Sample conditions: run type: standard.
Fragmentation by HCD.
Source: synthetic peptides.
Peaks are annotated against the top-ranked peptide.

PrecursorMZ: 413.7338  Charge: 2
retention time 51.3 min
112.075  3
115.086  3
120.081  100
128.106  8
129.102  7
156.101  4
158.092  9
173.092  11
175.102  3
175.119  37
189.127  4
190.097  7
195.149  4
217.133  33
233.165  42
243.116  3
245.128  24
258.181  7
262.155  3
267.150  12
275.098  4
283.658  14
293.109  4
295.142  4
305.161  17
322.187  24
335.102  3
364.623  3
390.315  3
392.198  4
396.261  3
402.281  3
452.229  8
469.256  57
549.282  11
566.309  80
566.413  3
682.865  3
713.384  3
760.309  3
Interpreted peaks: y(1)+ (175.12); y(2)+ (322.19); y(3)+ (469.26); y(4)+ (566.31); y(4)++ (283.66); y(1)-NH3+ (158.09); y(2)-NH3+ (305.16); y(3)-NH3+ (452.23); y(4)-NH3+ (549.28); a(2)+ (233.17); FP-CO internal (217.13); FP internal (245.13); FF-CO internal (267.15); FF internal (295.14); FPF internal (392.20); imm(F) (120.08)
Peptide call: LFPFFR
Certainty: 99%
Modified residues: none
Theoretical neutral mass: 825.4537 Da
Matched intensity: 83%
Bond coverage: 4 of 5